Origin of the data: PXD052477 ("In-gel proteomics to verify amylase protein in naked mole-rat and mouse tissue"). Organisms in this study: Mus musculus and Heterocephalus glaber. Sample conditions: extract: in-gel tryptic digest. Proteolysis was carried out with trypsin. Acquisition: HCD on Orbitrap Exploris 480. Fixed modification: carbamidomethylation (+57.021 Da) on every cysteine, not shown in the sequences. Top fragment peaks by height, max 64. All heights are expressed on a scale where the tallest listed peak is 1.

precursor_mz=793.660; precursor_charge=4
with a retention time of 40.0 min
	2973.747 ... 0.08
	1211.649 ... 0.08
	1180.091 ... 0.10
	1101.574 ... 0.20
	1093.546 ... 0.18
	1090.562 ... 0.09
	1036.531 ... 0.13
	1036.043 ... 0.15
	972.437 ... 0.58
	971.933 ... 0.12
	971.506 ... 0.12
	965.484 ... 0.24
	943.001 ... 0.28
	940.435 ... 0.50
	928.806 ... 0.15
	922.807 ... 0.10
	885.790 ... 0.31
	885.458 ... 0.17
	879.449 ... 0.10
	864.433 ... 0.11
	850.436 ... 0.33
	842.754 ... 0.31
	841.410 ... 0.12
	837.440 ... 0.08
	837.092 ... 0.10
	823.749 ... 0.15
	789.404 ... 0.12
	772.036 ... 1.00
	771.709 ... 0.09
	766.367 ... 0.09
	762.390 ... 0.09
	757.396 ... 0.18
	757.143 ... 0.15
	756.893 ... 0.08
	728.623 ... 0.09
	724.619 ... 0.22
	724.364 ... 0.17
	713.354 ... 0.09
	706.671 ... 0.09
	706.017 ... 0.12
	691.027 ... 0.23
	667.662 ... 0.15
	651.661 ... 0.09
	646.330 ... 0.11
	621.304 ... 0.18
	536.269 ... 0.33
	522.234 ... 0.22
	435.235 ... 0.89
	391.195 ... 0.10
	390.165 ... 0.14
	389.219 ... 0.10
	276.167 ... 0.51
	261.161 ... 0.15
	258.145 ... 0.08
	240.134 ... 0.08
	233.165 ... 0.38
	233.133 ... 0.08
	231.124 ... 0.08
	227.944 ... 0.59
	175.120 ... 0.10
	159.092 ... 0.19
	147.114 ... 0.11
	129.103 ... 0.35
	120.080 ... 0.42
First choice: FLQEKGPSVDWGKIQRPPEDSIQPYEK, probability 99%
Elemental formula: C144H219N37O44
Theoretical neutral mass: 3170.6037 Da
Explained intensity: 49%
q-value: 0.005
Residues the ladder does not order: P7-S8, G12-K13, I14-D20, S21-Q23, P24-E26
Peak identities: b8-H2O 2+ 435.235, immonium F 120.080, a2 233.165, y1-H2O 129.103, y4 536.269, y14 2+ 850.436, y22 3+ 842.754, y23 3+ isotope 885.790, y16 2+ 943.001, y17 3+ 691.027, b10 1101.574, immonium W 159.092, y18 2+ 1093.546, y26 4+ 2nd isotope 757.396, y23 3+ 885.458, y17 2+ 1036.043, b2 261.161, y21 3+ 823.749, y26 4+ isotope 757.143, int. PYE 390.165, precursor-NH3 4+ 789.404, y1 147.114, y7 864.433, y5-H2O 646.330, b3 389.219, b23 3+ 879.449, y25 4+ 728.623, y19 3+ 762.390, y26 4+ 756.893, y2-H2O 258.145